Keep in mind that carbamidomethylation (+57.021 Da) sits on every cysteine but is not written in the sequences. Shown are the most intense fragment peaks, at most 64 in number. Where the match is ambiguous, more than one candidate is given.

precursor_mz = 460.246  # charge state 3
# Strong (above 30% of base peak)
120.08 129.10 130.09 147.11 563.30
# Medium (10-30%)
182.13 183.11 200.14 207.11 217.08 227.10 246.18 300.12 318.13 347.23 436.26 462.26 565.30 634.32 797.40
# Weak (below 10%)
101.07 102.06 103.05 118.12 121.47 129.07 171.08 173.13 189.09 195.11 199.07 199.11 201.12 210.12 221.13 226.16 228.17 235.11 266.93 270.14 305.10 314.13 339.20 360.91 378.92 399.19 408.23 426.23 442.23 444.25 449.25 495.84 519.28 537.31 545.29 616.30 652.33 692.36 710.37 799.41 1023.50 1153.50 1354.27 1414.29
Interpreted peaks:
101.07,a1
102.06,imm E
120.08,imm F
129.10,y1-H2O
130.09,y1-NH3
147.11,y1
173.13,int. TV-CO
183.11,int. TV-H2O
189.09,int. ES-CO
199.07,int. ES-H2O
199.11,int. PE-CO
200.14,a2
201.12,int. TV
207.11,int. SF-CO
210.12,b2-H2O
217.08,int. ES
226.16,int. KP
227.10,int. PE
228.17,y2-H2O
235.11,int. SF
246.18,y2
300.12,int. TDT-H2O
314.13,int. PES
318.13,int. TDT
339.20,b3-NH3
347.23,y3
436.26,b4-NH3
442.23,int. KPES
444.25,y4-H2O
462.26,y4
545.29,y5-H2O
563.30,y5
565.30,b5-NH3
652.33,b6-NH3
692.36,y6-H2O
710.37,y6
797.40,y7
1023.50,y9
Candidates:
1. QVKPESFTDTVK	99%
Elemental formula: C61H99N15O21
Share of listed intensity explained: 85%
Taxon: Sordaria macrospora
Residues whose order the peaks leave open: Q1-K3, P4-E5

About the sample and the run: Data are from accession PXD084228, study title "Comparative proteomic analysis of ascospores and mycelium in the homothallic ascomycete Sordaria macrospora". Taxonomy: Sordaria macrospora. The digesting enzyme was trypsin. Instrument: Q Exactive HF, HCD.